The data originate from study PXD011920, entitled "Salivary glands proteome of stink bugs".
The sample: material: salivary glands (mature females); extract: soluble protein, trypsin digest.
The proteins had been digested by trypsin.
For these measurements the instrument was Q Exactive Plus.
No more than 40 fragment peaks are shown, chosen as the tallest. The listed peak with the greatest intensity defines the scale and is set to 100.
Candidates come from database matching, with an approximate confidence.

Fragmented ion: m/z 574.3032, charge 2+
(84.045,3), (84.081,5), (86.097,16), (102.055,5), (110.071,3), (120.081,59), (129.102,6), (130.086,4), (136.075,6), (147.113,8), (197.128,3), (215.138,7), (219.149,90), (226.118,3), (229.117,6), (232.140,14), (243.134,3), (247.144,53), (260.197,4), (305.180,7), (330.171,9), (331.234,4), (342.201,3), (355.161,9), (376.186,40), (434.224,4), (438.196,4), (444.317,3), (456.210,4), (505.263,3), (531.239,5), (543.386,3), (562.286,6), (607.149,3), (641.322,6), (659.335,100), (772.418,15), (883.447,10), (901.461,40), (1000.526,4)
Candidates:
1. FVELPGAETGK (confident, 99%)
Mods: none | Mass error: -0.2 ppm | Share of listed intensity explained: 91% | Cleavages seen: 9 of 10 | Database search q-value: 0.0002 | Residues the ladder does not order: T9-G10
Fragment assignments:
| m/z | ion |
|---|---|
| 84.05 | imm(E-18) |
| 84.08 | imm(K-17) |
| 86.10 | imm(L/I) |
| 102.06 | imm(E) |
| 120.08 | imm(F) |
| 129.10 | y1-18 |
| 130.09 | y1-17 |
| 147.11 | y1 |
| 215.14 | int EL-28 |
| 219.15 | a2 |
| 226.12 | int PGA |
| 229.12 | int VE |
| 243.13 | int EL |
| 247.14 | b2 |
| 305.18 | y3 |
| 330.17 | y7^2+ |
| 342.20 | int VEL |
| 355.16 | int PGAE |
| 376.19 | b3 |
| 434.22 | y4 |
| 456.21 | int PGAET |
| 505.26 | y5 |
| 562.29 | y6 |
| 641.32 | y7-18 |
| 659.34 | y7 |
| 772.42 | y8 |
| 883.45 | y9-18 |
| 901.46 | y9 |
| 1000.53 | y10 |